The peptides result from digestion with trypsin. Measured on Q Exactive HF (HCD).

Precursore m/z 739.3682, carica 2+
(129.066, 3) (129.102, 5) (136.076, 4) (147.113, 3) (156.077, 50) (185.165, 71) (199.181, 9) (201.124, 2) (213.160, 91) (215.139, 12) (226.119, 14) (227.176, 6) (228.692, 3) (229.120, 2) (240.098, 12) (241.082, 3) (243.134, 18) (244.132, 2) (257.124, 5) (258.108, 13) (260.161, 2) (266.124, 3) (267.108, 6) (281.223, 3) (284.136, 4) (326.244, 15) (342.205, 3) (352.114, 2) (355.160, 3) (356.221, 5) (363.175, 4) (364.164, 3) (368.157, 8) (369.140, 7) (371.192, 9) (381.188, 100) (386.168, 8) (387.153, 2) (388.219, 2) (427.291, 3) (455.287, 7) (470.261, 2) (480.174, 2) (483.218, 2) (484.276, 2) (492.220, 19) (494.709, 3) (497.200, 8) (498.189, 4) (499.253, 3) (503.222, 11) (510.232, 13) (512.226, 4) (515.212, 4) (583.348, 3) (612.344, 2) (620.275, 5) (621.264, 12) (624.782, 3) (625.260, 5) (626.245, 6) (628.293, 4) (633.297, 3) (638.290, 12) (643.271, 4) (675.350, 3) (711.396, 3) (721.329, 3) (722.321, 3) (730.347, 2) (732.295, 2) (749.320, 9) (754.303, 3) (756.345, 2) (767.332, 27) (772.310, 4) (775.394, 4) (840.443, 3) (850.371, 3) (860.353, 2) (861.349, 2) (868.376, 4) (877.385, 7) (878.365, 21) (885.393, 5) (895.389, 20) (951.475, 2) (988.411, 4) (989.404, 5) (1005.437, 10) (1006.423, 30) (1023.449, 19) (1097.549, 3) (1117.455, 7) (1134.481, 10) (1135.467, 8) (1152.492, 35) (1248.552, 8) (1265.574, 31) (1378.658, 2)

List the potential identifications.
VLLEQQEQEPQH (confidence 99%)

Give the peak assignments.
- y1, 156.077
- a2, 185.165
- int. LL-CO, 199.181
- b2, 213.160
- int. LE-CO, 215.139
- int. PQ, 226.119
- int. LL, 227.176
- int. EQ-H2O, 240.098
- int. LE, 243.134
- int. QQ, 257.124
- int. EQ, 258.108
- y2-H2O, 266.124
- y2-NH3, 267.108
- y2, 284.136
- b3, 326.244
- int. QEP, 355.160
- int. LLE, 356.221
- y3-H2O, 363.175
- y3-NH3, 364.164
- int. EQQ-H2O, 368.157
- int. EQE-H2O, 369.140
- int. LEQ, 371.192
- y3, 381.188
- int. EQQ, 386.168
- int. EQE, 387.153
- a4, 427.291
- b4, 455.287
- int. QEPQ, 483.218
- int. LLEQ, 484.276
- y4-H2O, 492.220
- int. LEQQ, 499.253
- y8-H2O^2+, 503.222
- y4, 510.232
- y8^2+, 512.226
- int. EQQE, 515.212
- b5, 583.348
- y5-H2O, 620.275
- y5-NH3, 621.264
- y10-NH3^2+, 624.782
- y10^2+, 633.297
- y5, 638.290
- y6-H2O, 749.320
- y6, 767.332
- b7, 840.443
- y7-H2O, 877.385
- y7-NH3, 878.365
- y7, 895.389
- b8-NH3, 951.475
- y8-H2O, 1005.437
- y8-NH3, 1006.423
- y8, 1023.449
- b9, 1097.549
- y9-H2O, 1134.481
- y9-NH3, 1135.467
- y9, 1152.492
- y10-NH3, 1248.552
- y10, 1265.574
- y11, 1378.658

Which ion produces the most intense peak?
m/z 381.188 corresponds to y3, i.e. the last 3 residues (PQH), charge 1+.

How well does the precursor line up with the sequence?
The theoretical m/z is 739.3677, which gives an error of +0.7 ppm.

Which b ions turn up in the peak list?
b2, b3, b4, b5, b7 and b9.

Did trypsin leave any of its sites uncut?
No missed cleavages.